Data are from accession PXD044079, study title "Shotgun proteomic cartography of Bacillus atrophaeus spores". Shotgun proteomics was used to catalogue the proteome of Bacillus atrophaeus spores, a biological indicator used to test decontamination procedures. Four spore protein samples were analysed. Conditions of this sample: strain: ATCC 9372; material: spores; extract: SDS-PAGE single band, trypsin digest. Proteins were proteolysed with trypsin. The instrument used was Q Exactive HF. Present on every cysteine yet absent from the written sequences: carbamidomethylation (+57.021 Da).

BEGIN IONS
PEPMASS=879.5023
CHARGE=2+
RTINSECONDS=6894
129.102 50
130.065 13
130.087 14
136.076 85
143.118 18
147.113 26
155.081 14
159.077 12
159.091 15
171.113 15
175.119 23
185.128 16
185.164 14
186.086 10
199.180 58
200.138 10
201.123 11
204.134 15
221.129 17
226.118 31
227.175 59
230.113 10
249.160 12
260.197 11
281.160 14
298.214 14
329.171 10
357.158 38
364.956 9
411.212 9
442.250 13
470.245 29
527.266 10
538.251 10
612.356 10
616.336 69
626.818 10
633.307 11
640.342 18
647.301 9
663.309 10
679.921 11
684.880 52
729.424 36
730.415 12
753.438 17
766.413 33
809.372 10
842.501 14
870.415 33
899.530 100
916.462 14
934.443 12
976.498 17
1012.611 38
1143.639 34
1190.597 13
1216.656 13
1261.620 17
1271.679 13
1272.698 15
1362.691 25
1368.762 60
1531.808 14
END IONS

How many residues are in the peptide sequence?
18 residues long.

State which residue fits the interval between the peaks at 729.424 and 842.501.
A residue mass of 113.084, that of leucine or isoleucine (L/I), matches the observed gap of 113.077.

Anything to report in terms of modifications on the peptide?
No.

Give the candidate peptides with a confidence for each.
IIYPGAMIGIIGGGQLGK, probability 99%

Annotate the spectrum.
147.113 [y1], 204.134 [y2], 616.336 [y7], 729.424 [y8], 842.501 [y9], 899.530 [y10], 1012.611 [y11], 1143.639 [y12], 1368.762 [y15], 684.880 [y15^2], 1531.808 [y16], 766.413 [y16^2], 227.175 [b2], 129.102 [y1-H2O], 130.087 [y1-NH3], 199.180 [a2], 143.118 [int IG-CO], 155.081 [int PG], 171.113 [int IG], 186.086 [int GQ], 226.118 [int PGA], 357.158 [int PGAM], 470.245 [int PGAMI], 527.266 [int PGAMIG], 136.076 [Imm-Y]

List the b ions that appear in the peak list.
b2.